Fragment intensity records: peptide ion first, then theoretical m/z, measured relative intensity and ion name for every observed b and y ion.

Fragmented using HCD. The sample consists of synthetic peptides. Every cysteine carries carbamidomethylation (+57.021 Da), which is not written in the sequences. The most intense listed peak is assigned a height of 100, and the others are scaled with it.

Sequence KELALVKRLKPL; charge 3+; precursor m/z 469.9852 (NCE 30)
132.102	9	y1
229.155	66	y2
258.145	9	b2
371.229	6	b3
377.769	3	y6++
427.303	25	y7++
442.266	3	b4
483.845	24	y8++
519.363	61	y9++
575.905	100	y10++
590.400	5	b10++
626.435	4	y5
638.927	8	b11++
754.530	8	y6
853.598	5	y7
966.682	2	y8

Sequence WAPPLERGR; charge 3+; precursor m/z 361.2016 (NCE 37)
175.119	10	y1
194.624	6	y3++
232.140	12	y2
258.124	3	b2
259.146	2	y4++
315.688	8	y5++
364.214	100	y6++
388.242	5	y3
412.741	35	y7++
448.259	7	y8++
517.284	4	y4
630.368	5	y5
727.421	21	y6

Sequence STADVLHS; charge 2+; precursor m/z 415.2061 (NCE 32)
189.087	28	b2
243.109	100	y2
356.193	18	y3
455.261	9	y4
570.288	29	y5
641.325	34	y6